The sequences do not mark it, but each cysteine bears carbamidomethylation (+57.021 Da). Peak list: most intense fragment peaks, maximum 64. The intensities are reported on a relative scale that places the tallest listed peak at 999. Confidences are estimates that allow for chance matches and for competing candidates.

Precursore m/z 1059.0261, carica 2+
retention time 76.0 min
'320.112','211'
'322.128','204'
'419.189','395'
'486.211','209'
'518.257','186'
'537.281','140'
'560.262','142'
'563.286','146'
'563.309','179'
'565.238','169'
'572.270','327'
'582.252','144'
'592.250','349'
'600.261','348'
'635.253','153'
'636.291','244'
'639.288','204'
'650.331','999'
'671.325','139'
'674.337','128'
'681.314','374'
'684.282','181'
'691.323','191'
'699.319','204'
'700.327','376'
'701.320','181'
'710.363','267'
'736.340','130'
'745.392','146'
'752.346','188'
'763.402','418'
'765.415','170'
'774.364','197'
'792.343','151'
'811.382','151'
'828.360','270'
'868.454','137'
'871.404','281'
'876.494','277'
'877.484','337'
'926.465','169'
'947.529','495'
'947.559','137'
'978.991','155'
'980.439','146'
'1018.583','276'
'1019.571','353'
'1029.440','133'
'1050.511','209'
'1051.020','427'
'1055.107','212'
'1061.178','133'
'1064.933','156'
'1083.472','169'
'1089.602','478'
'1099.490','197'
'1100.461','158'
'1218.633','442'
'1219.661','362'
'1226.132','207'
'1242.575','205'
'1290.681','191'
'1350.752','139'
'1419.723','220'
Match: YSSVYVEAEAAALLSDTSLK
Confidence: good, 90%
PTMs: none
Molecular formula: C94H149N21O34
Calculated mass: 2116.0576 Da
Intensity explained: 43%
Bonds covered: 11 of 19
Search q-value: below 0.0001
Precursor neutral mass: 2116.038 Da
Order not shown by the fragments: Y1-Y5, D16-K20
What each peak is: y6 (650.331); y9 (947.529); y11 (1089.602); y12 (1218.633); p-NH3++ 13C (1051.020); y7 (763.402); b4-H2O (419.189); b6-H2O (681.314); b5 (600.261); a5 (572.270); y8 (876.494); y10 (1018.583); b7 (828.360); p-NH3++ (1050.511); b6 (699.319); b10 (1099.490); y5 (563.309); y7-H2O (745.392); b5-H2O (582.252)

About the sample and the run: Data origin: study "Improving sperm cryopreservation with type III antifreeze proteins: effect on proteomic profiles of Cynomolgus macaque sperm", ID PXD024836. The proteins were cleaved with trypsin. The spectra were recorded on timsTOF Pro.